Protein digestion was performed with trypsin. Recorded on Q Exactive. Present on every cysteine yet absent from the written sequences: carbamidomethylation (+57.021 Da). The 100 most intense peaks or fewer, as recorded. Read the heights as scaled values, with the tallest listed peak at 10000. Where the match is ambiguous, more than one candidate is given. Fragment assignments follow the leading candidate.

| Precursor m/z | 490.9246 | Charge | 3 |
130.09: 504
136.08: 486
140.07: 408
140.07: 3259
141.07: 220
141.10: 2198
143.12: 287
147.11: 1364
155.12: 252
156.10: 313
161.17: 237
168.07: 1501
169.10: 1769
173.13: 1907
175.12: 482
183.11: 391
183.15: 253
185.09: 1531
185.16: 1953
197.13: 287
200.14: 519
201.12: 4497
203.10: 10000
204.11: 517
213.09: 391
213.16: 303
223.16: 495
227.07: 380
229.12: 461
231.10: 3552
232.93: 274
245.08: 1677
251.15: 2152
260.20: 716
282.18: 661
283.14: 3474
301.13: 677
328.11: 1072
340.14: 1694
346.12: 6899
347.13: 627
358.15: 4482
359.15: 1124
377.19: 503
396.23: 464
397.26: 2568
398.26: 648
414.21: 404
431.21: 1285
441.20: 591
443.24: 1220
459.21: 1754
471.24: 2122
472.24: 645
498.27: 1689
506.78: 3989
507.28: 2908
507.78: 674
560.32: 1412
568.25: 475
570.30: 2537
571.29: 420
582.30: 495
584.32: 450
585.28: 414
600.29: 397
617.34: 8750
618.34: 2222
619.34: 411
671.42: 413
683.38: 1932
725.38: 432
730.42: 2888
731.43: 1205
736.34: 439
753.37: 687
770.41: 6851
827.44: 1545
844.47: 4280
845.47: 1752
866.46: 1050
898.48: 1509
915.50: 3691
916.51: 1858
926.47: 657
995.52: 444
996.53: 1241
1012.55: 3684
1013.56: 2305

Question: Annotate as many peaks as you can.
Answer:
203.10 → a_2
617.34 → y_5
346.12 → b_3
201.12 → DL-CO internal
358.15 → GYH internal
844.47 → y_7
506.78 → y_9^2
915.50 → y_8
1012.55 → y_9
231.10 → b_2
283.14 → PAN internal
507.28 → y_9^2+i
730.42 → y_6
397.26 → y_3
1013.56 → y_9+i
618.34 → y_5+i
141.10 → PA-CO internal
251.15 → HL internal
471.24 → LGYH internal
916.51 → y_8+i
169.10 → PA internal
459.21 → b_4
845.47 → y_7+i
498.27 → y_9-NH3^2
245.08 → ED internal
827.44 → y_7-NH3
898.48 → y_8-NH3
560.32 → y_4
147.11 → y_1
431.21 → a_4
731.43 → y_6+i
359.15 → GYH internal+i
328.11 → b_3-H2O
260.20 → y_2
301.13 → YH internal
507.78 → y_9^2+2i
282.18 → LPA internal
398.26 → y_3+i
472.24 → LGYH internal+i
347.13 → b_3+i
441.20 → b_4-H2O
204.11 → a_2+i
130.09 → y_1-NH3
223.16 → HL-CO internal
136.08 → imm Y
396.23 → LPAN internal
229.12 → DL internal
995.52 → y_9-NH3
619.34 → y_5+2i
414.21 → YHL internal
213.09 → b_2-H2O
227.07 → ED-H2O internal

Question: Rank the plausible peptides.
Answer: TEDLPANLGYHLK
How sure: secure, 99%

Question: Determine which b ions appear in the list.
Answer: b2, b3 and b4.